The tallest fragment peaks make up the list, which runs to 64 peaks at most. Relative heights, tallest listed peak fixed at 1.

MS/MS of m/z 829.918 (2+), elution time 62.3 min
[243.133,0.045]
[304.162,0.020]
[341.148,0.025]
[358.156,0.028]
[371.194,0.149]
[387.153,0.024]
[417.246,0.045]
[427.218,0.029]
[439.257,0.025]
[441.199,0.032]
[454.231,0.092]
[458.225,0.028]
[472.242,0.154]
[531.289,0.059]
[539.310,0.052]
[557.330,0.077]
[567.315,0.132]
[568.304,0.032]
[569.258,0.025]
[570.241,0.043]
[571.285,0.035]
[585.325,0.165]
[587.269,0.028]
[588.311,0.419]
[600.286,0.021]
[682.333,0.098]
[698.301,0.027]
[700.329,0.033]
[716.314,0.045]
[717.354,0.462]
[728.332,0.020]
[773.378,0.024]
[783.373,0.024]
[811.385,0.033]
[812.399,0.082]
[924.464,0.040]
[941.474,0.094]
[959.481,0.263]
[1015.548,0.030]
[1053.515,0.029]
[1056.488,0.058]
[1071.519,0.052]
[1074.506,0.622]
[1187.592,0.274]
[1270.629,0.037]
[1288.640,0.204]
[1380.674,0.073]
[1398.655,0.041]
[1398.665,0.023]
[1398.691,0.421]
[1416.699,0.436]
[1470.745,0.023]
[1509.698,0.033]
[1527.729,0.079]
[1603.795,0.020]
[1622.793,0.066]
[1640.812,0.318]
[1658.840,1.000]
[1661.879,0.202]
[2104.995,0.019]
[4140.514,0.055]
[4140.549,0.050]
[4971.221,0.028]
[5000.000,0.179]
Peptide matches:
* LEQTLDELEGNLER [0.50]
* LEQTLDEIEGNLER [0.50]
Measured neutral mass: 1657.821 Da
Peak labels (top candidate): 1074.506 y9, 717.354 y6, 1416.699 y12, 1398.691 y12-H2O, 588.311 y5, 1187.592 y10, 959.481 y8, 1288.640 y11, 585.325 b5, 472.242 b4, 371.194 b3, 567.315 b5-H2O, 941.474 y8-H2O, 454.231 b4-H2O, 1527.729 y13-H2O, 557.330 a5, 531.289 y4, 1071.519 b9, 243.133 b2, 417.246 y3, 924.464 b8-H2O, 1270.629 y11-H2O, 571.285 y5-NH3, 811.385 b7-H2O, 700.329 y6-NH3, 568.304 b5-NH3, 1053.515 b9-H2O, 458.225 int. QTLD, 773.378 y13++, 304.162 y2

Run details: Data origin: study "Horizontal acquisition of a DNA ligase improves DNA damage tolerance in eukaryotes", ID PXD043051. Sample organism: Adineta vaga. Conditions of this sample: material: whole animal soluble protein extract. Enzyme used for proteolysis: trypsin. Source instrument: timsTOF Pro.